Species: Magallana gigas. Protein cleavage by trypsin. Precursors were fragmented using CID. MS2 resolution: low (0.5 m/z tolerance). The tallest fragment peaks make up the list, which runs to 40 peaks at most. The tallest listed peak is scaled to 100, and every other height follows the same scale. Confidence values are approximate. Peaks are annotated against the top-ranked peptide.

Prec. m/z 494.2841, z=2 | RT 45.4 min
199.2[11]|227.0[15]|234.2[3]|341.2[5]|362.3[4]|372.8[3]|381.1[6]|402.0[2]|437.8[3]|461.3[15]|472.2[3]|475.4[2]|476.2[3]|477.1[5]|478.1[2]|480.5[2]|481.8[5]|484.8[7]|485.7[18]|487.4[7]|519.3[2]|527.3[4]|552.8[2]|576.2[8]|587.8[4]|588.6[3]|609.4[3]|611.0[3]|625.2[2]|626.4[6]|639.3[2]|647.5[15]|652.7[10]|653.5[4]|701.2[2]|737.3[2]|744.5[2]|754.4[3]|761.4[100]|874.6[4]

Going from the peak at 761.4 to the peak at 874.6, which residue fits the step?
The separation is 113.2, consistent with leucine or isoleucine (L/I) at residue mass 113.1.

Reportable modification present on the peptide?
Negative.

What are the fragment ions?
| m/z | ion |
|---|---|
| 234.2 | y2+ +SK |
| 362.3 | y3+ +Q |
| 461.3 | y4+ +V |
| 647.5 | y5+ +W |
| 761.4 | y6+ +N |
| 874.6 | y7+ +L |
| 437.8 | y7++ |
| 227.0 | b2+ +LL |
| 341.2 | b3+ +N |
| 527.3 | b4+ +W |
| 626.4 | b5+ +V |
| 754.4 | b6+ +Q |
| 609.4 | b5-NH3+ |
| 737.3 | b6-NH3+ |
| 199.2 | a2+ |

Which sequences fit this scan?
LLNWVQSK (very high, 99%)